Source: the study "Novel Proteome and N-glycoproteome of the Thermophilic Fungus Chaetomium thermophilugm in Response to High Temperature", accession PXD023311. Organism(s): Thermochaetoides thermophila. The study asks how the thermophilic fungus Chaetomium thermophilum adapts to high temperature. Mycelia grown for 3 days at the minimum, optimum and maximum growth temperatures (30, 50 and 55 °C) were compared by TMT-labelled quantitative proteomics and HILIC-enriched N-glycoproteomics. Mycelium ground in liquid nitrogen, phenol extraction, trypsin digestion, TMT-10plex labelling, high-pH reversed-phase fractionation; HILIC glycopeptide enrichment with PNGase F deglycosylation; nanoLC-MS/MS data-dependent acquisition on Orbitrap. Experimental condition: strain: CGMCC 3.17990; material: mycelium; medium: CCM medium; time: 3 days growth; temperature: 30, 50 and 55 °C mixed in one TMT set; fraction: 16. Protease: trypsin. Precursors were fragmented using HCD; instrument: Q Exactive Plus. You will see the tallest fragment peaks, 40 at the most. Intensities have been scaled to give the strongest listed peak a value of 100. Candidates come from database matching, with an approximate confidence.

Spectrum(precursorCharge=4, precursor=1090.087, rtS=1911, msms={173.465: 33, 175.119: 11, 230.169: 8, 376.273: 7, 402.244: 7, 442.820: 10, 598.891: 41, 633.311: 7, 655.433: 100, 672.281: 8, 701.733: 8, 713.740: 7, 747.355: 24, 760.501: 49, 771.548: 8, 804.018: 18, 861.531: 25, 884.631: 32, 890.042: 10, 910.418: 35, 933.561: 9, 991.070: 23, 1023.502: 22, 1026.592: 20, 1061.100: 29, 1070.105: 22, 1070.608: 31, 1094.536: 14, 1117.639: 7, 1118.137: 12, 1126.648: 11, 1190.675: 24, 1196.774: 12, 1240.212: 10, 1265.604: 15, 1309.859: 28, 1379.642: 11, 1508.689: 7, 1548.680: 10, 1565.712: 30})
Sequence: [TMT6plex]-K[TMT6plex]LALPTNLPISDGSDASLQVVTIGENGNALYNC[Carbamidomethyl]ANIR
Confidence in the match: 99%
Modified residues: a TMT 6/10/11-plex tag on the N-terminus, a TMT 6/10/11-plex tag on K1 and carbamidomethylation on C33
Formula: C183[13C]8H316N50[15N]2O61S
Calculated monoisotopic mass: 4356.3153 Da
Protein: Copper acquisition factor BIM1-like domain-containing protein (CTHT_0074010, G0SI03)
Organism: Chaetomium thermophilum
Observed mass: 4356.319 Da
Interpreted peaks: 175.119 y1+, 230.169 tag ion, 402.244 y3+, 442.820 b4++, 598.891 b7++, 633.311 y5+, 655.433 b8++, 747.355 y6+, 760.501 b10++, 771.548 b3+, 804.018 b11++, 861.531 b12++, 884.631 b4+, 890.042 b13++, 910.418 y7+, 933.561 b14++, 991.070 b15++, 1023.502 y8+, 1026.592 b16++, 1061.100 b17-H2O++, 1070.105 b17++, 1070.608 b17++ isotope, 1094.536 y9+, 1117.639 b18-H2O++, 1118.137 b18-NH3++, 1126.648 b18++, 1190.675 b19++, 1196.774 b7+, 1240.212 b20++, 1265.604 y11+, 1309.859 b8+, 1379.642 y12+, 1508.689 y13+, 1548.680 y14-NH3+, 1565.712 y14+